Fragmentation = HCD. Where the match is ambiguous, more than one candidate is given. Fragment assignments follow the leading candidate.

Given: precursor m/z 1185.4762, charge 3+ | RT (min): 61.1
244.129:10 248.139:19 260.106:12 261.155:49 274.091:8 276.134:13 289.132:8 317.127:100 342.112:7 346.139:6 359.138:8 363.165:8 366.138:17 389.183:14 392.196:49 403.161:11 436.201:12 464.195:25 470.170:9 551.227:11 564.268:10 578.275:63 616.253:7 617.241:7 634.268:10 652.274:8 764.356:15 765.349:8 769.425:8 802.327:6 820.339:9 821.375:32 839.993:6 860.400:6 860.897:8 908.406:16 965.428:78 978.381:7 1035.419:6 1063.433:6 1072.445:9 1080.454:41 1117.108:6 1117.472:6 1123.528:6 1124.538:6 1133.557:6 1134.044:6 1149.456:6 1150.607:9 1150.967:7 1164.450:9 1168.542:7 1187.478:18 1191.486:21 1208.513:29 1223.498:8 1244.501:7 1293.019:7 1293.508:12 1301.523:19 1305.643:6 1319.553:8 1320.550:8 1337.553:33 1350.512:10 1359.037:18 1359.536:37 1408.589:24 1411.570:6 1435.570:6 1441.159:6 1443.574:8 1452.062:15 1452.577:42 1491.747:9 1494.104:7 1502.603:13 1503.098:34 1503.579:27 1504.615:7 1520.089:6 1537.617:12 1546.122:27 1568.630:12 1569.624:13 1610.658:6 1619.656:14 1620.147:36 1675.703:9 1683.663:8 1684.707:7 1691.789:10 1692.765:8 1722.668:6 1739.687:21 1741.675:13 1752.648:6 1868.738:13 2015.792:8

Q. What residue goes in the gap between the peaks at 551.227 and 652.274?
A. The step is 101.047; threonine (T) has residue mass 101.048 and matches it.

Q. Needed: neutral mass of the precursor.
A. Using (m/z − 1.00728) × 3, the mass is 3553.407 Da.

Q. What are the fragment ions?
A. y2 +NK 261.155 | y3 +M 392.196 | y4 +W 578.275 | y5 +W 764.356 | y6 +G 821.375 | y7 +S 908.406 | y8 +G 965.428 | y9 +D 1080.454 | y10 +Q 1208.513 | y11 +E 1337.553 | y12 +A 1408.589 | y13 +C(+57.02) 1568.630 | y15 +GN 1739.687 | y16 +E 1868.738 | y17 +F 2015.792 | y18++ +K 1072.445 | y21++ +DND 1244.501 | y22++ +N 1301.523 | y23++ +D 1359.037 | y24++ +W 1452.062 | y25++ +T 1502.603 | y26++ +S 1546.122 | y27++ +F 1619.656 | y28++ +Q 1683.663 | b3 +GMQ 317.127 | b4 +F 464.195 | b5 +S 551.227 | b6 +T 652.274 | y2-NH3 244.129 | y9-NH3 1063.433 | y10-NH3 1191.486 | y11-H2O 1319.553 | y15-NH3 1722.668 | y22-NH3++ 1293.019 | y23-NH3++ 1350.512 | y24-NH3++ 1443.574 | y26-NH3++ 1537.617 | y27-H2O++ 1610.658 | b6-H2O 634.268 | b7-H2O 820.339 | b10-H2O 1164.450 | a3 289.132 | a4 436.201 | int(QF-CO) 248.139 | int(MQ) 260.106 | int(QF) 276.134 | int(QFS) 363.165 | int(TWD) 403.161 | y11-H2O 13C 1320.550 | y23++ 13C 1359.536 | y25++ 13C 1503.098 | y13 13C 1569.624 | y27++ 13C 1620.147

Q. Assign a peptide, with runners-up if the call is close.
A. GMQFSTWDNDNDKFEGNC(+57.02)AEQDGSGWWMNK
Estimated confidence: almost certain, 99%

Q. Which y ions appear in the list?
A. y2, y3, y4, y5, y6, y7, y8, y9, y10, y11, y12, y13, y15, y16, y17, y18, y21, y22, y23, y24, y25, y26, y27 and y28.

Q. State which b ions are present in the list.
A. b3, b4, b5 and b6.